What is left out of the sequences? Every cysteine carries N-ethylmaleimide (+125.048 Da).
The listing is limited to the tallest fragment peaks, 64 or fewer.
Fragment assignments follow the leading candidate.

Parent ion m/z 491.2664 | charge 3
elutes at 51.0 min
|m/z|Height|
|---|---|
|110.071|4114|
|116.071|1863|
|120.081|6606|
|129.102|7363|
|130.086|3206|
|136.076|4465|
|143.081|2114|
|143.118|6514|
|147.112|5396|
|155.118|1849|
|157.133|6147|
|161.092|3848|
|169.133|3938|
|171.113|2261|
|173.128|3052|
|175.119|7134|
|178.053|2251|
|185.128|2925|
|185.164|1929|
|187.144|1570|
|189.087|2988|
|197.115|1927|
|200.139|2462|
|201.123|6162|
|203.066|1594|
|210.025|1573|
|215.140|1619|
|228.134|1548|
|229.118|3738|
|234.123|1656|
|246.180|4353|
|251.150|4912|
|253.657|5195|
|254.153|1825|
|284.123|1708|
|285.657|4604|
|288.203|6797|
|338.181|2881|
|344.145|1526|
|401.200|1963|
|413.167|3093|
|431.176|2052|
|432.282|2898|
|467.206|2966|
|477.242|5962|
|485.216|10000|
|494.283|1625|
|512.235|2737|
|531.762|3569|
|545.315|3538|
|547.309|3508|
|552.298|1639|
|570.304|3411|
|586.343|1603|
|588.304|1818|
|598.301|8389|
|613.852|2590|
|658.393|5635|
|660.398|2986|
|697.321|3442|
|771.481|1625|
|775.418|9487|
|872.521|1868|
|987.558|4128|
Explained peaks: 110.07 imm(H), 129.10 y1-H2O+, 130.09 y1-NH3+, 147.11 y1+, 173.13 y3++, 246.18 y2+, 251.15 b2+, 338.18 b3+, 344.15 DLD internal, 401.20 DSVV internal, 431.18 DLDS internal, 432.28 y4+, 467.21 b4-H2O+, 485.22 b4+, 547.31 y5+, 570.30 a5+, 598.30 b5+, 660.40 y6+, 775.42 y7+
Ranking:
1. LHSM(ox)IVDLDSVVK, probability 0.99
Mods: oxidation on M4
Formula: C64H110N16O21S
Theoretical neutral mass: 1470.7752 Da
Precursor mass error: +1.5 ppm
Share of listed intensity explained: 37%
Bonds covered: 11 of 12
From protein: MICOS complex subunit Mic60 (Immt, Q3KR86)
Protein positions: 283-295
Order not fixed by the main ion series: L1-H2

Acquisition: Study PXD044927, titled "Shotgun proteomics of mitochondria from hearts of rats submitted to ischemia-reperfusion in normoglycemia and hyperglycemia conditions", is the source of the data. The sample analysed here came from Rattus norvegicus. Sample details: material: cardiac mitochondria; treatment: ex vivo ischemia-reperfusion; medium: hyperglycemic Krebs-Henseleit buffer. Enzyme: trypsin. Mass spectrometer: Q Exactive HF.